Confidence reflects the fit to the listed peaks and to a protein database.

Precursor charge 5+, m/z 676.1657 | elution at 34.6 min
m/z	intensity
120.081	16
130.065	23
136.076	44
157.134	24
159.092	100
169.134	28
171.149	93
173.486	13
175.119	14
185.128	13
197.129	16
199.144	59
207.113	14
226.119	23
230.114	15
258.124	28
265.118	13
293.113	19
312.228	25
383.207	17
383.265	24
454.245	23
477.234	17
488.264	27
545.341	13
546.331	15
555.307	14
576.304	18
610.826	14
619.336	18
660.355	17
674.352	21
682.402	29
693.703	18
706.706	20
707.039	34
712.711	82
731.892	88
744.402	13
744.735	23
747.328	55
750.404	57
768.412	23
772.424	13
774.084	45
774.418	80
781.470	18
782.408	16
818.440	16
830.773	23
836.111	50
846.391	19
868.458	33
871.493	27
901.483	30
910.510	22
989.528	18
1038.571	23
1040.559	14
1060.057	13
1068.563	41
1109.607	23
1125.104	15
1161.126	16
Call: VVLAYEPVWAIGTGK[+57.0215]TATPQQAQEVHEKLR
Match probability: 0.70
Matched peaks:
- imm Y, 136.08
- internal LA-CO, 157.13
- imm W, 159.09
- internal PV-CO, 169.13
- a2+, 171.15
- y1+, 175.12
- internal LA, 185.13
- internal PV, 197.13
- b2+, 199.14
- internal PQ, 226.12
- internal WA, 258.12
- internal YE-CO, 265.12
- internal YE, 293.11
- b3+, 312.23
- internal PVW, 383.21
- b4+, 383.27
- internal PVWA, 454.25
- internal LAYE, 477.23
- y12+++, 488.26
- y4+, 545.34
- b5+, 546.33
- y9++, 555.31
- y10-NH3++, 610.83
- y10++, 619.34
- y5+, 682.40
- y18+++, 693.70
- y19+++, 712.71
- y12++, 731.89
- y20+++, 750.40
- b7+, 772.42
- y21+++, 774.08
- y21+++ M+1, 774.42
- y6+, 781.47
- y22+++, 836.11
- y15++, 868.46
- b8+, 871.49
- y24+++, 901.48
- y7+, 910.51
- y17++, 989.53
- y8+, 1038.57
- y19-NH3++, 1060.06
- y19++, 1068.56
- y9+, 1109.61
- y20++, 1125.10
- b22-H2O++, 1161.13

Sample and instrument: Organism of origin: Homo sapiens. Conditions of this sample: strain: SH-SY5Y; material: conditioned culture medium (secretome); genotype: wild type; medium: serum-free RPMI. The digestion used trypsin. The instrument was Orbitrap Fusion, and the fragmentation method was HCD.